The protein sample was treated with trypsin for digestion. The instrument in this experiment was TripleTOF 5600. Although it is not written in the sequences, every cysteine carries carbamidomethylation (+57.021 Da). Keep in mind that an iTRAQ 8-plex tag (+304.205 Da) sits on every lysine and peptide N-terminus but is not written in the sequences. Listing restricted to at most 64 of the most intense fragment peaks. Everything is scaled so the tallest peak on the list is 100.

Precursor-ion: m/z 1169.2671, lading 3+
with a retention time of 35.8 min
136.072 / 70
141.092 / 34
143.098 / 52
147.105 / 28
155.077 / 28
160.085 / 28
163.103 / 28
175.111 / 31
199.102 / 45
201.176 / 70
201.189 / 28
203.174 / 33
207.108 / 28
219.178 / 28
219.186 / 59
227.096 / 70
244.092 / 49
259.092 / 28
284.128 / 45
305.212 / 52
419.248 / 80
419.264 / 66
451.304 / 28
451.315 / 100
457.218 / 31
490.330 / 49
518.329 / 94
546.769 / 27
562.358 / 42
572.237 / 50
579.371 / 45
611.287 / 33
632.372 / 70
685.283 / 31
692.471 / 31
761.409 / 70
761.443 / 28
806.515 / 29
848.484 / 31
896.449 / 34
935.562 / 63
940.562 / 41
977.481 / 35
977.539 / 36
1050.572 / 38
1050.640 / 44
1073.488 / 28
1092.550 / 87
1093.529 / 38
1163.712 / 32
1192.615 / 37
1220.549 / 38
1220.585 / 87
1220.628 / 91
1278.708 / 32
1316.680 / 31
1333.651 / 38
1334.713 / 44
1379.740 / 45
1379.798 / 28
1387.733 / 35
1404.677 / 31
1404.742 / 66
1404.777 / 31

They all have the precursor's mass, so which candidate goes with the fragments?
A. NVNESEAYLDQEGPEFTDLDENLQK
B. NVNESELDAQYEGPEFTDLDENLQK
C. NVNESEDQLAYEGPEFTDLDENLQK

NVNESEDQLAYEGPEFTDLDENLQK (C).

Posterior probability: 99%
Ions assigned:
451.315: y1
518.329: b2
1220.585: b8
419.248: b1
761.409: b4
632.372: b3
935.562: y5
305.212: whole tag
490.330: a2
1379.740: y9
579.371: y2
562.358: y2-NH3
1050.572: y6
1333.651: b9
977.481: b6
896.449: y13-H2O^2+
1278.708: y8
692.471: y3
1404.677: b10
806.515: y4